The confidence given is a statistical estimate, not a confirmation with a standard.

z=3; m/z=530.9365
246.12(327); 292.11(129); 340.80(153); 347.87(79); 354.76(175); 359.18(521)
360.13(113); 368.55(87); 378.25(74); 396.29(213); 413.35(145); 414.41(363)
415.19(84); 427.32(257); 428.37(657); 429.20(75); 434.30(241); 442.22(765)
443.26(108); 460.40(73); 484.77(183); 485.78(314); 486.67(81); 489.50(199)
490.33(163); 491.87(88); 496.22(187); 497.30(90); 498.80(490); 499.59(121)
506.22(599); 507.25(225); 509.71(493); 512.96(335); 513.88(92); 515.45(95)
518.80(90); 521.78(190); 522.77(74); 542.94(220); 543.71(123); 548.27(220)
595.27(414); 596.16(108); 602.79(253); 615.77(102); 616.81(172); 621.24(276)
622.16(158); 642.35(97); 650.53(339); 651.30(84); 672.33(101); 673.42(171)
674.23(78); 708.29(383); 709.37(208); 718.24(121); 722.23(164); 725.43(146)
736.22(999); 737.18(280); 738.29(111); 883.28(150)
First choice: YKGFVLM[+15.9949]DDFLAR
Reliability: very high
Mods: oxidation on M7
Formula: C74H111N17O20S
Monoisotopic mass: 1589.7912 Da
Error: -2.2 ppm
Matched intensity: 58%
Bonds covered: 9 of 12
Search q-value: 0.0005
Source protein: Uncharacterized protein (PMACD_LOCUS2881, A0A821NLR2)
Precursor neutral mass: 1589.788 Da
Peak annotations: y2 at 246.12; b2 at 292.11; b6^2 at 354.76; y3 at 359.18; y3 isotope at 360.13; y6^2 at 368.55; b7^2 at 428.37; y7^2 at 442.22; b8^2 at 485.78; b4 at 496.22; y8^2 at 498.80; y4 at 506.22; y4 isotope at 507.25; y9^2 at 548.27; b5 at 595.27; b5 isotope at 596.16; b10^2 at 616.81; y5 at 621.24; y11^2 at 650.53; b11^2 at 673.42; b6 at 708.29; b6 isotope at 709.37; y6 at 736.22; y6 isotope at 737.18; y7 at 883.28

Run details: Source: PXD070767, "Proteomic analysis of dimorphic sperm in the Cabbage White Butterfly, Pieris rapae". The sample is from Pieris rapae rapae. The sample: health: wild-caught adult male. Peptides were generated by digestion with trypsin. Instrument: Orbitrap Fusion Lumos, CID. Fragment tolerance: 0.5 m/z.